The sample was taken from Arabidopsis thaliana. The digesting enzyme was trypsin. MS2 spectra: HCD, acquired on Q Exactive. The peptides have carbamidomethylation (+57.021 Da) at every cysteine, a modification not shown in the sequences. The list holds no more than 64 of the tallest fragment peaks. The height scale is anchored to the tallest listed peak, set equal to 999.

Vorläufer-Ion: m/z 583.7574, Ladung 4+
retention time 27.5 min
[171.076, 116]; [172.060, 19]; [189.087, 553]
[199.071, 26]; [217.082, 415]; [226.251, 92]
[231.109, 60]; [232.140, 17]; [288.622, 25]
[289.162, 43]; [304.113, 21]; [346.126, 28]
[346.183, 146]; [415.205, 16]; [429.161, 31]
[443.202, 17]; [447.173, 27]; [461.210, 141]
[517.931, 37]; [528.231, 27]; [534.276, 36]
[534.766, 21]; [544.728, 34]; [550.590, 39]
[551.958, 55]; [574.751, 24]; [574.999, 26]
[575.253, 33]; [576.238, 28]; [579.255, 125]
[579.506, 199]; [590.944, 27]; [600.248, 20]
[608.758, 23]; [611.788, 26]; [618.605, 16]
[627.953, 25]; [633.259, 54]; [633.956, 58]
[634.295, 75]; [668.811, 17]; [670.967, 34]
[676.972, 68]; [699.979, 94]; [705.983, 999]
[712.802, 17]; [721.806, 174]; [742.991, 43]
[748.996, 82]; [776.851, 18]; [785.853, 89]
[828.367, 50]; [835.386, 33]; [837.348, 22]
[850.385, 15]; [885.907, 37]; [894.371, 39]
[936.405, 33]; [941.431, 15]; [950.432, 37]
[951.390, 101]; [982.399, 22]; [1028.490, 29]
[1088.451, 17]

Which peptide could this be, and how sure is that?
SESEETVKPEQHGGGFGDN[Deamidated]GGGR
Confidence: 99%

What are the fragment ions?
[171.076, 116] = ?; [172.060, 19] = ?; [189.087, 553] = a2
[199.071, 26] = b2-H2O; [217.082, 415] = b2; [226.251, 92] = ?
[231.109, 60] = y5 2+; [232.140, 17] = y2; [288.622, 25] = y6 2+
[289.162, 43] = y3; [304.113, 21] = b3; [346.126, 28] = int(ESE)
[346.183, 146] = y4; [415.205, 16] = ?; [429.161, 31] = ?
[443.202, 17] = ?; [447.173, 27] = int(SEET); [461.210, 141] = y5
[517.931, 37] = ?; [528.231, 27] = ?; [534.276, 36] = ?
[534.766, 21] = ?; [544.728, 34] = y12 2+; [550.590, 39] = ?
[551.958, 55] = ?; [574.751, 24] = ?; [574.999, 26] = ?
[575.253, 33] = ?; [576.238, 28] = y6; [579.255, 125] = p-H2O 4+
[579.506, 199] = p-NH3 4+; [590.944, 27] = y18 3+; [600.248, 20] = y13-NH3 2+
[608.758, 23] = y13 2+; [611.788, 26] = ?; [618.605, 16] = ?
[627.953, 25] = ?; [633.259, 54] = y7; [633.956, 58] = y19 3+
[634.295, 75] = y19 3+ M+1; [668.811, 17] = ?; [670.967, 34] = ?
[676.972, 68] = y20 3+; [699.979, 94] = ?; [705.983, 999] = y21 3+
[712.802, 17] = y15-H2O 2+; [721.806, 174] = y15 2+; [742.991, 43] = ?
[748.996, 82] = y22 3+; [776.851, 18] = b15 2+; [785.853, 89] = y16 2+
[828.367, 50] = ?; [835.386, 33] = y17 2+; [837.348, 22] = y9
[850.385, 15] = b16 2+; [885.907, 37] = y18 2+; [894.371, 39] = y10
[936.405, 33] = b18 2+; [941.431, 15] = y19-H2O 2+; [950.432, 37] = y19 2+
[951.390, 101] = y11; [982.399, 22] = ?; [1028.490, 29] = ?
[1088.451, 17] = y12

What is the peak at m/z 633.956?
At m/z 633.956: y19 3+, corresponding to the last 19 residues (ETVKPEQHGGGFGDNGGGR), charge 3+.